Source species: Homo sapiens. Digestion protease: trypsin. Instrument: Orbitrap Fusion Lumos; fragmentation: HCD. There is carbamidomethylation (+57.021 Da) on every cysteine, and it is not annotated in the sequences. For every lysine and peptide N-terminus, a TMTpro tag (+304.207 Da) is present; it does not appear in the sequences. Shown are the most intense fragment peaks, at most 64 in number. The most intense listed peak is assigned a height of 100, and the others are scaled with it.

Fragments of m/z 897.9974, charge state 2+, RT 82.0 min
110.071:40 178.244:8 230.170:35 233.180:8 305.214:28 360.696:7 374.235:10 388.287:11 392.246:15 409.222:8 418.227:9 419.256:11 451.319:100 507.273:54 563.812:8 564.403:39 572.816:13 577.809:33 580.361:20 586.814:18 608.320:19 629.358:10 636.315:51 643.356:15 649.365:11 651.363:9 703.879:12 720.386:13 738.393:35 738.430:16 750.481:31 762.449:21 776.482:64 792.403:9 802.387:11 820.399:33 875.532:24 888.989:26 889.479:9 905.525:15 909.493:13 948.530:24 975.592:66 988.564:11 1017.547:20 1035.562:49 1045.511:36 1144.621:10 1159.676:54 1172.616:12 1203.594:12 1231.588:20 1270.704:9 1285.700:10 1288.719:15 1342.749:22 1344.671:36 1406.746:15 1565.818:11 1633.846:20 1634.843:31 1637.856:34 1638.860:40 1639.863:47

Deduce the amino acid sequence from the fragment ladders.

The neutral mass calculated from the precursor m/z 897.9974 and charge 2+ is 1793.980 Da.

y ladder, read from the C-terminal end, beginning with water plus a proton (19.018):
y1 451.319: +432.301 = K(+304.21)
y2 564.403: +113.084 = L/I
y3 750.481: +186.078 = W
y5 975.592: +225.111 = possibly P + Q
y7 1159.676: +184.084 = possibly P + S
y8 1288.719: +129.043 = E
From the last y ion to the intact peptide (MH+): 506.27 = possibly A + M, or D + S, after taking off the terminal +304.21

b series, read from the N-terminus, beginning at a proton (1.007):
b1 392.246: +391.239 = S with the terminal +304.21
b2 507.273: +115.027 = D
b3 636.315: +129.042 = E
b5 820.399: +184.084 = possibly P + S
b7 1045.511: +225.112 = possibly P + Q
b8 1231.588: +186.077 = W
b9 1344.671: +113.083 = L/I
Interval from the last b ion to the full peptide (MH+ less H2O): 432.31 = K(+304.21)

Sequence with mass gaps: SDE<184.084><225.112>WLK. Each L may be isoleucine.

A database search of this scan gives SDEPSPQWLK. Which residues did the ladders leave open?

Gap 184.084 -> PS (184.085)
Gap 225.112 -> PQ (225.111)
Its calculated mass is 1793.981 Da, and the precursor gives 1793.980.

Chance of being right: 99%
Peak labels: 305.214 = cleaved tag; 392.246 = b1; 451.319 = y1; 507.273 = b2; 564.403 = y2; 608.320 = a3; 636.315 = b3; 750.481 = y3; 792.403 = a5; 802.387 = b5-H2O; 820.399 = b5; 888.989 = prec-H2O^2; 889.479 = prec-NH3^2; 975.592 = y5; 1045.511 = b7; 1159.676 = y7; 1203.594 = a8; 1231.588 = b8; 1270.704 = y8-H2O; 1288.719 = y8; 1344.671 = b9